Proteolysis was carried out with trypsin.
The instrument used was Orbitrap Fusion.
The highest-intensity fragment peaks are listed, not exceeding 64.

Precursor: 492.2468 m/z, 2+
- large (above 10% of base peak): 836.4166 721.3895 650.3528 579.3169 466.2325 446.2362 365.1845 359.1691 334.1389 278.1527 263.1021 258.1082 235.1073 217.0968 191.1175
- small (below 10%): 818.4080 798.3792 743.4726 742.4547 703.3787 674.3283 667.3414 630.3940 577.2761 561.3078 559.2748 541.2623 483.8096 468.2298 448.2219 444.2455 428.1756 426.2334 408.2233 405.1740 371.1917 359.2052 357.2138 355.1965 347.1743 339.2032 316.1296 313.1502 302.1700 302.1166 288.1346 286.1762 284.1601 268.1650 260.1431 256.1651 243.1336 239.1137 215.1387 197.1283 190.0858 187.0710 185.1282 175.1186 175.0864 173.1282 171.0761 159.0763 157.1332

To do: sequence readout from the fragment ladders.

The precursor has m/z 492.2468 and charge 2+, which gives a neutral mass of 982.479 Da.

y ions: C-terminus first, starting mass water plus a proton (19.018):
y2 278.1527: +259.1349 = a gap that may be K + M (this step gives no order)
y3 365.1845: +87.0318 = S
y4 466.2325: +101.0480 = T
y5 579.3169: +113.0844 = L/I
y6 650.3528: +71.0359 = A
y7 721.3895: +71.0367 = A
y8 836.4166: +115.0271 = D
Subtracting the last y ion from MH+: 147.07 = F

Starting from a proton (1.007), the b series reads from the N-terminus:
b2 263.1021: +262.0948 = a gap that may be D + F, or M + M (this step gives no order)
b3 334.1389: +71.0368 = A
b4 405.1740: +71.0351 = A

Partial sequence: FDAALTS[gap 259.1349]. I and L are not distinguished.

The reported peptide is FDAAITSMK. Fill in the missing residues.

- MK: calculated 259.135, observed 259.1349
Peptide mass: 982.479 Da (calculated).

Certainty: almost certain
Fragment ions: y2+ 278.1527; y3+ 365.1845; y4+ 466.2325; y5+ 579.3169; y6+ 650.3528; y7+ 721.3895; y8+ 836.4166; b2+ 263.1021; b3+ 334.1389; b4+ 405.1740; y2-H2O+ 260.1431; y3-H2O+ 347.1743; y4-H2O+ 448.2219; y5-H2O+ 561.3078; y7-H2O+ 703.3787; y8-H2O+ 818.4080; b3-H2O+ 316.1296; a2+ 235.1073; int AI-CO 157.1332; int DA-CO 159.0763; int AI 185.1282; int DA 187.0710; int IT-H2O 197.1283; int IT 215.1387; int AAI 256.1651; int DAA 258.1082; int AIT-H2O 268.1650; int AIT 286.1762; int AAIT 357.2138; int DAAI 371.1917
Another precursor seems to contribute: TVTHIDMPMSPSR (3+), giving y1+ 175.1186; b3+ 302.1700; y3+ 359.2052; y4+ 446.2362; y5+ 577.2761; b6+ 667.3414; y6+ 674.3283; b7+ 798.3792